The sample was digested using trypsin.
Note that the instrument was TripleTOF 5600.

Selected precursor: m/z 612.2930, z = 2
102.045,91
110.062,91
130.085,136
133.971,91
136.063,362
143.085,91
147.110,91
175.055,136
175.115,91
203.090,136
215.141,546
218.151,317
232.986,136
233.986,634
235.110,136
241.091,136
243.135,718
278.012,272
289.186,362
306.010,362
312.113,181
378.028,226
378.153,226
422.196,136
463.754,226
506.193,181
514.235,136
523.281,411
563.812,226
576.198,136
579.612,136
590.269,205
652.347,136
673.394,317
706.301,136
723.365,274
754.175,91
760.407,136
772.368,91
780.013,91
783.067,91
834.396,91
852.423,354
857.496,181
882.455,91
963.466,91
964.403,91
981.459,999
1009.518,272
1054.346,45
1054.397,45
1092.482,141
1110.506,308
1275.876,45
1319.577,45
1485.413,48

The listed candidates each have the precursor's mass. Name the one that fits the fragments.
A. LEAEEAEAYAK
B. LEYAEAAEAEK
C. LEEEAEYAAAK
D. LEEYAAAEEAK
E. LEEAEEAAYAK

Answer: C

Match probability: 99%
Interpreted peaks:
y(1)-NH3	130.085
y(1)	147.110
a(2)	215.141
y(2)	218.151
YA internal	235.110
b(2)	243.135
y(3)	289.186
y(5)	523.281
y(7)	723.365
y(8)-H2O	834.396
y(8)	852.423
y(9)	981.459
y(10)-H2O	1092.482
y(10)	1110.506